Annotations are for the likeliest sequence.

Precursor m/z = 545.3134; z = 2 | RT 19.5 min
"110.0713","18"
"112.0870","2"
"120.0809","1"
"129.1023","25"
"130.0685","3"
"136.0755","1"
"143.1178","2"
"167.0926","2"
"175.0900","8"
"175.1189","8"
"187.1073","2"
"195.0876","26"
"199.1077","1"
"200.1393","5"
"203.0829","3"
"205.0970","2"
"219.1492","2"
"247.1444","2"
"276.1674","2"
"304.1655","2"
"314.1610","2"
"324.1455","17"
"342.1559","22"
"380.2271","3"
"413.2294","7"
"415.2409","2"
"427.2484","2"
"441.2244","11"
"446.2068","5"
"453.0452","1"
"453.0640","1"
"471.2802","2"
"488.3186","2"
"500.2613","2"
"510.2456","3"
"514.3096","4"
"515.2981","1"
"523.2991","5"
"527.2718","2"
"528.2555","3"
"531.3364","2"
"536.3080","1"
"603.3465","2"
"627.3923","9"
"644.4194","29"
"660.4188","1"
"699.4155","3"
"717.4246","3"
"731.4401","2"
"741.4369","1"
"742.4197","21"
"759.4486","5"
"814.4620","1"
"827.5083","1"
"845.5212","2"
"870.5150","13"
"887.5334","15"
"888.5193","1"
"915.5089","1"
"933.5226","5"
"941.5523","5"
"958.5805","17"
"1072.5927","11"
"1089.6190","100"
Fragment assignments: 175.1189 -> y1, 276.1674 -> y2, 531.3364 -> y4, 644.4194 -> y5, 759.4486 -> y6, 380.2271 -> y6^2, 958.5805 -> y8, 203.0829 -> b2, 446.2068 -> b4, 814.4620 -> b7, 915.5089 -> b8, 415.2409 -> y3-NH3, 514.3096 -> y4-NH3, 627.3923 -> y5-NH3, 741.4369 -> y6-H2O, 742.4197 -> y6-NH3, 870.5150 -> y7-NH3, 941.5523 -> y8-NH3, 471.2802 -> y8-NH3^2, 175.0900 -> a2, 536.3080 -> prec-H2O^2, 1089.6190 -> prec, 112.0870 -> immonium R-NH3
Best candidate: MAKDLVRTR
Probability correct: 0.99
PTMs: none
Monoisotopic mass: 1088.6124 Da
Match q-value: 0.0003
From protein: Charged multivesicular body protein 2a (CHMP2A, O43633)
Protein's organism: Homo sapiens
Precursor neutral mass: 1088.612 Da

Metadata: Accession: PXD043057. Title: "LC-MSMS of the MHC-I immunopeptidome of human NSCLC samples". The sample derives from Homo sapiens. Frozen tumor tissue homogenized in CHAPS lysis buffer; MHC I complexes immunoprecipitated with W6/32 antibody beads, acid-eluted, peptides desalted on C18 stage tips; label-free nanoLC-MS/MS (C18, positive mode) on Q Exactive HF or Orbitrap Exploris 480. Sample details: material: lung tumor tissue; clinical group: non-small cell lung carcinoma; extract: MHC class I immunoprecipitation (W6/32), eluted peptides. Was there a digestion step? No, the peptides were measured without protease treatment.